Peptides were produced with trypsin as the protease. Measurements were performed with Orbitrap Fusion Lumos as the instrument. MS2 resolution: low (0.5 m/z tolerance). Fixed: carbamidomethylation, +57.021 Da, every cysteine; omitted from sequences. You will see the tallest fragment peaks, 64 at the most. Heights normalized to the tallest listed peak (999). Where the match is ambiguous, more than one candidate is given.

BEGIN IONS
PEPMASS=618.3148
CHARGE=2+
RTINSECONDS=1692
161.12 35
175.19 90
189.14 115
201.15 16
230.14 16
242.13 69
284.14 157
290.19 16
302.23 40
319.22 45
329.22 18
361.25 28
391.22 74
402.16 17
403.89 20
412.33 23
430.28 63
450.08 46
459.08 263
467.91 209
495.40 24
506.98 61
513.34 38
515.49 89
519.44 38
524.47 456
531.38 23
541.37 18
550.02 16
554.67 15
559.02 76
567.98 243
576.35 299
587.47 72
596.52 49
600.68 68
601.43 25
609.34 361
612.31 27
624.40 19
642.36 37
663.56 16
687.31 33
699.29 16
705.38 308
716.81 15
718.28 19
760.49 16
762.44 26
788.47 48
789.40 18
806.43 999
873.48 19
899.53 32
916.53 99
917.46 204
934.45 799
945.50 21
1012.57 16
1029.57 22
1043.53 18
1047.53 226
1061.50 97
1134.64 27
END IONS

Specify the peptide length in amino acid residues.
The peptide has 11 residues.

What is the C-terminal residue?
Residue: arginine (R).

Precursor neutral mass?
Take the m/z, subtract 1.00728, multiply what remains by 2, and you get 1234.615 Da.

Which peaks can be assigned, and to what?
y1 (175.19), y2 (290.19), y3 (391.22), y4 (519.44), y5 (576.35), y6 (705.38), y7 (806.43), y8 (934.45), y8^2 (467.91), y9 (1047.53), y9^2 (524.47), y10 (1134.64), y10^2 (567.98), b2 (189.14), b3 (302.23), b4 (430.28), b5 (531.38), b10 (1061.50), y6-18 (687.31), y7-18 (788.47), y8-18 (916.53), y8-17 (917.46), y9-18 (1029.57), y9-18^2 (515.49), b3-18 (284.14), b4-18 (412.33), b5-18 (513.34), b6-18 (642.36), b10-18 (1043.53), a2 (161.12), p-18^2 (609.34)

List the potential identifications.
1. TSIQTEGKTDR (very strong, 99%)

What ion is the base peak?
Assignment for m/z 806.43: y7, i.e. the last 7 residues (TEGKTDR), charge 1+.

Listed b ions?
b2, b3, b4, b5 and b10.

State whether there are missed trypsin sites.
Missed cleavage count: 1; located after K8.

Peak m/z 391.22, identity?
m/z 391.22: y3, the last 3 residues (TDR), charge 1+.